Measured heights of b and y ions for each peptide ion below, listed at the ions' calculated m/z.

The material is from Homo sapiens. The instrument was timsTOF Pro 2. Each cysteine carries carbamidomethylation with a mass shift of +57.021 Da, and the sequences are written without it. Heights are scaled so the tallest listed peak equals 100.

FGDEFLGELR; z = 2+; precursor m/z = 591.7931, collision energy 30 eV
205.097 15 [b2], 288.203 21 [y2], 320.124 12 [b3], 417.246 14 [y3], 449.167 30 [b4]
474.267 52 [y4], 587.351 73 [y5], 596.235 26 [b5], 709.319 14 [b6], 734.420 100 [y6]
766.341 10 [b7], 863.462 31 [y7], 895.383 7 [b8], 978.489 24 [y8], 1008.467 22 [b9]
1035.510 28 [y9]

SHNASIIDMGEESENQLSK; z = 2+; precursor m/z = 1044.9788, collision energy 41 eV
339.141 71 [b3], 347.229 15 [y3], 497.210 52 [b5], 610.294 47 [b6], 723.378 64 [b7]
838.405 100 [b8], 969.446 69 [b9], 1251.552 44 [y11], 1366.579 24 [y12], 1479.663 34 [y13]

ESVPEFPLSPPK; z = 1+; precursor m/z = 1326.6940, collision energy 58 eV
341.218 49 [y3], 428.250 34 [y4], 638.387 100 [y6], 689.314 92 [b6], 785.456 26 [y7]
986.483 33 [b9], 1011.551 52 [y9], 1110.619 25 [y10]

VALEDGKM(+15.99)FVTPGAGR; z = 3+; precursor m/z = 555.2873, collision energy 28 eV
284.197 24 [b3], 360.199 31 [y4], 413.239 25 [b4], 457.252 79 [y5], 540.287 55 [y10^2+]
553.781 29 [b10^2+], 558.299 100 [y6], 568.798 56 [y11^2+], 604.305 38 [b11^2+], 626.311 44 [y12^2+]
657.368 13 [y7], 681.342 14 [b13^2+], 690.832 87 [y13^2+], 713.383 56 [b7], 747.375 47 [y14^2+]
782.893 42 [y15^2+], 804.436 17 [y8], 860.418 32 [b8], 951.472 22 [y9], 1007.487 45 [b9]
1106.555 25 [b10], 1207.603 30 [b11]

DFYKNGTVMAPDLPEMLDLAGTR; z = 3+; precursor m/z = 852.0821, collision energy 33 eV
263.103 38 [b2], 276.167 32 [y2], 333.188 33 [y3], 404.225 49 [y4], 426.166 32 [b3]
517.309 71 [y5], 551.782 100 [y10^2+], 608.324 18 [y11^2+], 632.336 70 [y6], 714.364 72 [y13^2+]
745.420 46 [y7], 749.882 54 [y14^2+], 815.402 42 [y15^2+], 864.937 56 [y16^2+], 876.461 49 [y8]
1005.503 56 [y9], 1065.040 8 [y20^2+], 1102.556 30 [y10], 1127.519 25 [b10], 1146.572 30 [y21^2+]
1215.640 34 [y11], 1220.106 34 [y22^2+], 1330.667 15 [y12], 1427.720 22 [y13]

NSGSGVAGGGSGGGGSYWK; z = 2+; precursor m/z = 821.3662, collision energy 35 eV
346.136 30 [b4], 496.255 35 [y3], 502.226 100 [b6], 573.263 25 [b7], 583.287 25 [y4]
630.284 41 [b8], 640.309 27 [y5], 687.306 26 [b9], 697.330 38 [y6], 744.327 18 [b10]
754.352 11 [y7], 811.373 28 [y8], 831.359 10 [b11], 888.381 11 [b12], 898.405 34 [y9]
955.427 13 [y10], 1012.448 14 [y11], 1069.470 58 [y12], 1140.507 32 [y13], 1239.575 15 [y14]
1296.597 11 [y15], 1309.540 26 [b17], 1440.650 21 [y17]

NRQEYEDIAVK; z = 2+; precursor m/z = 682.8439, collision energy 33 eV
246.181 67 [y2], 317.218 73 [y3], 399.210 52 [b3], 430.302 44 [y4], 528.253 34 [b4]
545.329 47 [y5], 674.372 86 [y6], 691.316 42 [b5], 820.358 47 [b6], 935.385 100 [b7]
1048.469 47 [b8], 1119.506 46 [b9], 1218.575 38 [b10]

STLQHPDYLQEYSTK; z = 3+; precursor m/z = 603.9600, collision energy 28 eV
335.193 21 [y3], 498.256 39 [y4], 592.291 49 [b10^2+], 622.296 59 [y10^2+], 627.298 24 [y5]
738.344 31 [b12^2+], 754.854 64 [y12^2+], 755.357 78 [y6], 779.368 8 [b7], 811.396 100 [y13^2+]
861.920 15 [y14^2+], 868.441 16 [y7], 942.432 46 [b8], 1031.504 36 [y8], 1055.516 19 [b9]

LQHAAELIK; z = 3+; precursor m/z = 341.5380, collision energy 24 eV
260.197 100 [y2], 379.209 49 [b3], 391.232 79 [y7^2+], 450.246 55 [b4], 455.261 84 [y8^2+]
502.324 91 [y4], 521.283 77 [b5], 573.361 70 [y5], 644.398 100 [y6], 650.326 43 [b6]
763.410 34 [b7], 781.457 47 [y7]